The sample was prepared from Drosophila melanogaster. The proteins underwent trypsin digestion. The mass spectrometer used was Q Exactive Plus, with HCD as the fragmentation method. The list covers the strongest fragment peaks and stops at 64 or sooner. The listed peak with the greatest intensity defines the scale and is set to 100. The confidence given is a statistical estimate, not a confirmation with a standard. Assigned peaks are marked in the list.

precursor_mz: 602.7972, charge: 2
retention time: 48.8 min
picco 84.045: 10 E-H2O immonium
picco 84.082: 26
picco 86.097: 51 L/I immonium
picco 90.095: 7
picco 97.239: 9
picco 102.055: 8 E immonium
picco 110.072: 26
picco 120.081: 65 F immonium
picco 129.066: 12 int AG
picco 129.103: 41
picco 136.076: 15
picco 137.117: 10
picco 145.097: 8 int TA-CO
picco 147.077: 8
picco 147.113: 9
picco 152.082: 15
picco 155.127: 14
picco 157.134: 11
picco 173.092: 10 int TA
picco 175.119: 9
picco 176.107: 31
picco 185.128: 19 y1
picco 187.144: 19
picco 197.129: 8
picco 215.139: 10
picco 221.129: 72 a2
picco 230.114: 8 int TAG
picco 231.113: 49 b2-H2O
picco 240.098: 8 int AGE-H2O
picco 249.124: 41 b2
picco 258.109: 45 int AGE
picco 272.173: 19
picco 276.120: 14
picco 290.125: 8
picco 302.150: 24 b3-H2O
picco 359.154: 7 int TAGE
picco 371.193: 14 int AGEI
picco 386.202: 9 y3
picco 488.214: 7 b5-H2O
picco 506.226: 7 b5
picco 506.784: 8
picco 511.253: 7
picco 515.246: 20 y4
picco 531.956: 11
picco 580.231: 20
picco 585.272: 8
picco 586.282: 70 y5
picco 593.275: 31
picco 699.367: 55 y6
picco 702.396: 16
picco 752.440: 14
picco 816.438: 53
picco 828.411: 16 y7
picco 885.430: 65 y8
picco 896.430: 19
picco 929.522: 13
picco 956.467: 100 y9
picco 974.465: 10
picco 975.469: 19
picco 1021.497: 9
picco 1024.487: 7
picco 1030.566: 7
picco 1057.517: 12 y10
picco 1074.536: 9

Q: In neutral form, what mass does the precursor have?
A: 1203.580 Da, the result of (m/z minus 1.00728) times 2.

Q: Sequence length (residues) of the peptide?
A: Residues: 11.

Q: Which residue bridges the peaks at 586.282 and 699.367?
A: With a residue mass of 113.084, leucine or isoleucine (L/I) matches the gap of 113.085.

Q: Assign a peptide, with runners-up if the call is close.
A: FTAGEIAENSR[Label:13C(6)15N(4)]
ID confidence: secure, 99%

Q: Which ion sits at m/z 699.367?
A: m/z 699.367 is identified as y6, representing the last 6 residues (IAENSR), charge 1+.

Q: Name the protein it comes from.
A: Autophagy-related 16, isoform F (Atg16, B7Z0R7), residues 288 to 298 (shared; other genes: 2).

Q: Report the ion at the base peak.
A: Identity of m/z 956.467: y9 - the last 9 residues (AGEIAENSR), charge 1+.

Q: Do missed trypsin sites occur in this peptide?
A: Zero missed sites.